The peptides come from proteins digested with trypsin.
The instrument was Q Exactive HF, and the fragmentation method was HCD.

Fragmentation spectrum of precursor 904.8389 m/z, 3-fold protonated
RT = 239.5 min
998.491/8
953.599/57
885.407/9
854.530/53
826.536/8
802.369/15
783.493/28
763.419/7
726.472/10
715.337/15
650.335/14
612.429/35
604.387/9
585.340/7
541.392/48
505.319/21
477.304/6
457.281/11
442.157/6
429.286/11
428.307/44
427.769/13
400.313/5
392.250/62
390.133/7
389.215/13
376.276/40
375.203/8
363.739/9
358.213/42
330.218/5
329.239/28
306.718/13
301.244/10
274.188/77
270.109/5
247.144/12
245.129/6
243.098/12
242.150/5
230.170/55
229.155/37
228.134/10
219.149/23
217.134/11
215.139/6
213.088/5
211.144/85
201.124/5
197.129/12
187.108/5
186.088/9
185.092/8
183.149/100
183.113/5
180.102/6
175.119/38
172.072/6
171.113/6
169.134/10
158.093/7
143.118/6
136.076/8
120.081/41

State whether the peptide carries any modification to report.
Yes, record a TMT 6/10/11-plex tag on the N-terminus and oxidation on M16.

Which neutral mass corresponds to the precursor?
Neutral mass: 2711.495 Da; formula: (m/z − 1.00728) × 3.

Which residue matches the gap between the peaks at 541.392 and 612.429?
The step is 71.037; alanine (A) has residue mass 71.037 and matches it.

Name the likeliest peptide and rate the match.
(+229.16)-VVIANGAVPIFVQLLM(+15.99)SPNDDVR (almost certain, 99%)

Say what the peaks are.
183.149 -> int PI-CO; 211.144 -> int PI; 274.188 -> y2+; 953.599 -> b8+; 230.170 -> tag ion; 854.530 -> b7+; 541.392 -> b3+; 428.307 -> b2+; 358.213 -> int PIF; 120.081 -> immonium F; 175.119 -> y1+; 612.429 -> b4+; 783.493 -> b6+; 329.239 -> b1+; 219.149 -> int FV-CO; 715.337 -> y6+; 802.369 -> y7+; 389.215 -> y3+; 197.129 -> int VP; 247.144 -> int FV; 457.281 -> int VPIF; 228.134 -> int VQ; 301.244 -> a1+; 169.134 -> int VP-CO; 726.472 -> b5+; 186.088 -> int AN; 885.407 -> y8-CH4SO+; 998.491 -> y9-CH4SO+; 826.536 -> a7+; 375.203 -> int FVQ; 185.092 -> int SP; 158.093 -> y1-NH3+; 585.340 -> int PIFVQ; 143.118 -> int AV-CO; 442.157 -> int PNDD; 171.113 -> int AV; 172.072 -> int NG; 400.313 -> a2+; 242.150 -> int QL

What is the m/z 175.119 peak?
The peak at m/z 175.119 comes from y1+, that is, the last residue (R), charge 1+.

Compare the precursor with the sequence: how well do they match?
Theoretical m/z 904.8367; mass error +2.4 ppm.

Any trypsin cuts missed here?
No, none.